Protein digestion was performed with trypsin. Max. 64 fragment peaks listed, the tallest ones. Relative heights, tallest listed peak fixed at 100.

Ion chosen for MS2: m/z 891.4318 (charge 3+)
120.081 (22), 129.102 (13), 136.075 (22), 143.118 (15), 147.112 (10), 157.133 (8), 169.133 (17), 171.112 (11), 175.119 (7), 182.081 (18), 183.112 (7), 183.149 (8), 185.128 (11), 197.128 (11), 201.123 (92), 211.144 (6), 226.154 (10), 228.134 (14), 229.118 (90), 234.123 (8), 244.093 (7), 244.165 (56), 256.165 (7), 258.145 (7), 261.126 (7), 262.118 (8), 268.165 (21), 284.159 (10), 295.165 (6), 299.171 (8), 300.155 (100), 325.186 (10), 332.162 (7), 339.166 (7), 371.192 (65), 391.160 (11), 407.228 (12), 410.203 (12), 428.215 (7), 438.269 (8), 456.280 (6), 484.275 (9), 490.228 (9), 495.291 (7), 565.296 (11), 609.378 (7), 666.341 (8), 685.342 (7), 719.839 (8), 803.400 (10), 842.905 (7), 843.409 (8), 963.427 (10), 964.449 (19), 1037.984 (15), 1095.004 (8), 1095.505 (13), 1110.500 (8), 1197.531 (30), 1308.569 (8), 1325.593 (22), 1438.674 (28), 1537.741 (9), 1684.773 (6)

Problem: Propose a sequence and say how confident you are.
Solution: DLAALNFGADFVLQSFC[Carbamidomethyl]HTSAYPK - high

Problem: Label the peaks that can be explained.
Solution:
120.081 → imm F
129.102 → y1-H2O
136.075 → imm Y
147.112 → y1
157.133 → int LA-CO
185.128 → int LA
201.123 → a2
226.154 → y2-H2O
228.134 → int LN
229.118 → b2
234.123 → int NF-CO
244.093 → int GAD
244.165 → y2
256.165 → int LAA
262.118 → int NF
299.171 → int ALN
300.155 → b3
332.162 → int AYP
371.192 → b4
391.160 → int FGAD
407.228 → y3
456.280 → a5
484.275 → b5
565.296 → y5
666.341 → y6
719.839 → y12²⁺
803.400 → y7
842.905 → y14²⁺
843.409 → y14²⁺ 13C
963.427 → y8
964.449 → y17²⁺
1037.984 → y18²⁺
1095.004 → y19²⁺
1095.505 → y19²⁺ 13C
1110.500 → y9
1197.531 → y10
1308.569 → y11-NH3
1325.593 → y11
1438.674 → y12
1537.741 → y13

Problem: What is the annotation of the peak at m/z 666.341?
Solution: The ion observed at m/z 666.341 is y6. It represents the last 6 residues (TSAYPK), charge 1+.

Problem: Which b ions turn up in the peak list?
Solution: b2, b3, b4 and b5.